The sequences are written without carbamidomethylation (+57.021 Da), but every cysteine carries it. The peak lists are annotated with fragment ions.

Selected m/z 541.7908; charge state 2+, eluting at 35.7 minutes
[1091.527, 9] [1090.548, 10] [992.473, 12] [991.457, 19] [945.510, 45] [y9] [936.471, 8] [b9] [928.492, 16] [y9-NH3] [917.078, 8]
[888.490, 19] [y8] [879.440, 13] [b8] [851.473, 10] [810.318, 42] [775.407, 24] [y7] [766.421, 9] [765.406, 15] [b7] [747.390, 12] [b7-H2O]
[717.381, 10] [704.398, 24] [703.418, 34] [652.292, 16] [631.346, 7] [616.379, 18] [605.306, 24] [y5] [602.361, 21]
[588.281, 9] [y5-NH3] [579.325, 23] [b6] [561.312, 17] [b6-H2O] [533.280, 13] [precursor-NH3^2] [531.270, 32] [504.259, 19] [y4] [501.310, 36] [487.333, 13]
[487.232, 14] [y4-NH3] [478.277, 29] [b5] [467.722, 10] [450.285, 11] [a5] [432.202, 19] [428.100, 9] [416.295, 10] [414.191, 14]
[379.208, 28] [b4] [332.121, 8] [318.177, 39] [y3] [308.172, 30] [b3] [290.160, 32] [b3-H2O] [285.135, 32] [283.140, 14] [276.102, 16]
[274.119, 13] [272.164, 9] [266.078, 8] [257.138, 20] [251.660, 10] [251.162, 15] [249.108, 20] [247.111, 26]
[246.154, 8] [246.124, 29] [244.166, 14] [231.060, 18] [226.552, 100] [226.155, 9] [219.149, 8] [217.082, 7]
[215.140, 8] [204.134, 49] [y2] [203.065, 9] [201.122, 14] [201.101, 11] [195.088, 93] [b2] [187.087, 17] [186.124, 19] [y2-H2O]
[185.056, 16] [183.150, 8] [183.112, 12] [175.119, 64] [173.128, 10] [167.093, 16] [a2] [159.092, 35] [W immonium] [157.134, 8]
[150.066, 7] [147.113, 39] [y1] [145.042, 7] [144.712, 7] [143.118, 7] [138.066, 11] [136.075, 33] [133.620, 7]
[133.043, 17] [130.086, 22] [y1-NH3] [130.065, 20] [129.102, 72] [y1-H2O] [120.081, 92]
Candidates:
#1 HGLAVTWNGK - confident, 99%
Formula: C49H75N15O13; Calculated mass: 1081.5669 Da; Source protein: Queuine tRNA-ribosyltransferase (tgt, A0ABX5QSM2); Protein's organism: Fervidobacterium changbaicum; Neutral mass: 1081.567 Da; Order not fixed by the main ion series: none
Probable second peptide in the scan: HFFVVGGCDTPTKR (3+), giving y1 175.12, b2 285.14, b3 432.20, b4 531.27, y5 602.36, y9 991.46

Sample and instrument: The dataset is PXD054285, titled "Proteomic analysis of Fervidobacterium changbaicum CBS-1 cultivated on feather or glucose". Species of origin: Fervidobacterium changbaicum. The sample: strain: CBS-1; genome: CP026721. The protein sample was treated with trypsin for digestion. Which instrument? Orbitrap Exploris 480.